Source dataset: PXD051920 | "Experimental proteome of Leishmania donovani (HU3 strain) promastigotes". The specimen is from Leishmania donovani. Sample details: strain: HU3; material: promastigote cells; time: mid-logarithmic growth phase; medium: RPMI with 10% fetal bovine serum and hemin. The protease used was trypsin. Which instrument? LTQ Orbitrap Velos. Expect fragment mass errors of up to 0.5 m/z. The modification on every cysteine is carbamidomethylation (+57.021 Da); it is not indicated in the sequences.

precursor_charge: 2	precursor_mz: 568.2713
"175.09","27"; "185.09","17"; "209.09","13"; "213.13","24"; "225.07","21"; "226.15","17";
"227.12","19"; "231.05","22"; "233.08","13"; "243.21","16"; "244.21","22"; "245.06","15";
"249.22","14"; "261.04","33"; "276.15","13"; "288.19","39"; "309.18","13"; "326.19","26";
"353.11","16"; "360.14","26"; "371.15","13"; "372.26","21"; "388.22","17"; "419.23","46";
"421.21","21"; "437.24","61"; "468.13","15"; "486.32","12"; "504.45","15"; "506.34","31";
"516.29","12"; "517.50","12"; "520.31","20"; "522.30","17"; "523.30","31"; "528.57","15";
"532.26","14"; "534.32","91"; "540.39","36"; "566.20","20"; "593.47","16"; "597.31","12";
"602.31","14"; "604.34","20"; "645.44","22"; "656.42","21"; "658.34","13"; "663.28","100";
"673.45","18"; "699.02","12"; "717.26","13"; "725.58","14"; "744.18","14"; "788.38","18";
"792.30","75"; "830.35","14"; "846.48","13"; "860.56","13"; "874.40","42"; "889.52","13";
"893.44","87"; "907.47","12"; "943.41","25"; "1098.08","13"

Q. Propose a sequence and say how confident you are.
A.
1. ELTEEDMLR (99%)

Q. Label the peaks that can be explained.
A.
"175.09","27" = y1; "185.09","17" = unassigned; "209.09","13" = unassigned; "213.13","24" = unassigned; "225.07","21" = b2-H2O; "226.15","17" = unassigned;
"227.12","19" = unassigned; "231.05","22" = unassigned; "233.08","13" = unassigned; "243.21","16" = b2; "244.21","22" = unassigned; "245.06","15" = unassigned;
"249.22","14" = unassigned; "261.04","33" = unassigned; "276.15","13" = unassigned; "288.19","39" = y2; "309.18","13" = unassigned; "326.19","26" = b3-H2O;
"353.11","16" = unassigned; "360.14","26" = unassigned; "371.15","13" = unassigned; "372.26","21" = unassigned; "388.22","17" = unassigned; "419.23","46" = y3;
"421.21","21" = unassigned; "437.24","61" = unassigned; "468.13","15" = unassigned; "486.32","12" = unassigned; "504.45","15" = unassigned; "506.34","31" = unassigned;
"516.29","12" = y4-H2O; "517.50","12" = unassigned; "520.31","20" = unassigned; "522.30","17" = unassigned; "523.30","31" = unassigned; "528.57","15" = unassigned;
"532.26","14" = unassigned; "534.32","91" = y4; "540.39","36" = unassigned; "566.20","20" = unassigned; "593.47","16" = unassigned; "597.31","12" = unassigned;
"602.31","14" = b5; "604.34","20" = unassigned; "645.44","22" = unassigned; "656.42","21" = unassigned; "658.34","13" = unassigned; "663.28","100" = y5;
"673.45","18" = unassigned; "699.02","12" = unassigned; "717.26","13" = b6; "725.58","14" = unassigned; "744.18","14" = unassigned; "788.38","18" = unassigned;
"792.30","75" = y6; "830.35","14" = b7-H2O; "846.48","13" = unassigned; "860.56","13" = unassigned; "874.40","42" = unassigned; "889.52","13" = unassigned;
"893.44","87" = y7; "907.47","12" = unassigned; "943.41","25" = b8-H2O; "1098.08","13" = unassigned

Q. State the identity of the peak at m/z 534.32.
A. At m/z 534.32 the ion is y4, which denotes the last 4 residues (DMLR), charge 1+.